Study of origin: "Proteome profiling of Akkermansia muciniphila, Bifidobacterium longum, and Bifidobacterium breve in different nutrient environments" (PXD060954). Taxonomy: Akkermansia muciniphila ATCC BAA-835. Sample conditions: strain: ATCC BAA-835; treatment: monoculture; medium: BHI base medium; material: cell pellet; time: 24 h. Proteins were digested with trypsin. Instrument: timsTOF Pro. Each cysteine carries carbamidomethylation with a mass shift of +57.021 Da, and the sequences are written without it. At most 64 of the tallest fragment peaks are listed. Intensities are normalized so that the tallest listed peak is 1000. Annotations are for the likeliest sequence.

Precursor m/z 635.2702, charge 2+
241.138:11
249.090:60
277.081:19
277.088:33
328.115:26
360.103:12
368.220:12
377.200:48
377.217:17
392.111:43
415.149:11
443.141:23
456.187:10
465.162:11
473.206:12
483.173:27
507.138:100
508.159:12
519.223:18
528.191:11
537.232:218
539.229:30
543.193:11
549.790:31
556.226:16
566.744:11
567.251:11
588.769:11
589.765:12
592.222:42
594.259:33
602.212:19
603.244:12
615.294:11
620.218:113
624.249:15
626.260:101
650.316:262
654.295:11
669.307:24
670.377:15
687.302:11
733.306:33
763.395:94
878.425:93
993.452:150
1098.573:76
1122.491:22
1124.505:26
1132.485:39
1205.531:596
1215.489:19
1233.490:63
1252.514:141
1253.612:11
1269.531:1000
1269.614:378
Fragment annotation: 377.200 (y3), 537.232 (y4), 650.316 (y5), 763.395 (y6), 878.425 (y7), 993.452 (y8), 1122.491 (y9), 277.088 (b2), 392.111 (b3), 507.138 (b4), 620.218 (b5), 733.306 (b6), 519.223 (y4-H2O), 328.115 (b3-CH4SO), 443.141 (b4-CH4SO), 556.226 (b5-CH4SO), 602.212 (b5-H2O), 669.307 (b6-CH4SO), 249.090 (a2), 592.222 (a5), 626.260 (parent-H2O^2), 1269.531 (parent), 360.103 (EDD internal)
Assignment: M[Oxidation]EDDIICTEK
Confidence: 99%
Other contenders: nothing close
Chemical formula: C50H84N12O22S2
Calculated monoisotopic mass: 1268.5265 Da
Share of listed intensity explained: 60%
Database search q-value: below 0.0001
Source protein: PUR-alpha/beta/gamma DNA/RNA-binding (Amuc_2038, B2UP77)
Residues: 1-10
Measured neutral mass: 1268.526 Da
Order not fixed by the main ion series: T8-K10